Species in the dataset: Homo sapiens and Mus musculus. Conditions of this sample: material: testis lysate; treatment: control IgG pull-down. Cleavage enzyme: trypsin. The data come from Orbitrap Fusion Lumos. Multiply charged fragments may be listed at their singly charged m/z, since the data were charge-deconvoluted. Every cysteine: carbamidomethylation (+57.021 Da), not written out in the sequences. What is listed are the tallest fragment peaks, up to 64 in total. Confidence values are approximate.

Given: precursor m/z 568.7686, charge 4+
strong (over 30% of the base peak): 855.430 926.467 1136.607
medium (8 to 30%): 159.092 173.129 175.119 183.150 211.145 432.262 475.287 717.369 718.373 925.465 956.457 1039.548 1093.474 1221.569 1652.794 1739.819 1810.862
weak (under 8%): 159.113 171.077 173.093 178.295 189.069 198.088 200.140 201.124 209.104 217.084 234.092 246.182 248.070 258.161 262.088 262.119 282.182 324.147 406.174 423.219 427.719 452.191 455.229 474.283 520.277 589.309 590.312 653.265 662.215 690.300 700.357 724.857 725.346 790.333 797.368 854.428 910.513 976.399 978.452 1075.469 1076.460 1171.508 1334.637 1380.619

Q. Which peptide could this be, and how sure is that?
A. LSCTASGFNIKDDYMHWVK
Confidence: very high
Competing matches: n/a

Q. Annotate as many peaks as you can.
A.
mz,ion
1221.57,y9
1739.82,y14
1810.86,y15
1093.47,y8
159.09,immonium W
1652.79,y13
173.13,a2
432.26,y3
956.46,y16++
700.36,y5
201.12,b2
978.45,y7
406.17,internal SGFN
246.18,y2
1076.46,y8-NH3
1075.47,y8-H2O
724.86,y11++

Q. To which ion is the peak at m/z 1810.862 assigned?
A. Ion: y15. m/z: 1810.862. Corresponds to the last 15 residues (ASGFNIKDDYMHWVK), charge 1+.

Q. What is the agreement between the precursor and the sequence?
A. Error 0.0 ppm vs. calculated m/z 568.7686.

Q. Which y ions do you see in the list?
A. y2, y3, y5, y7, y8, y9, y11, y13, y14, y15 and y16.

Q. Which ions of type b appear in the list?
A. b2.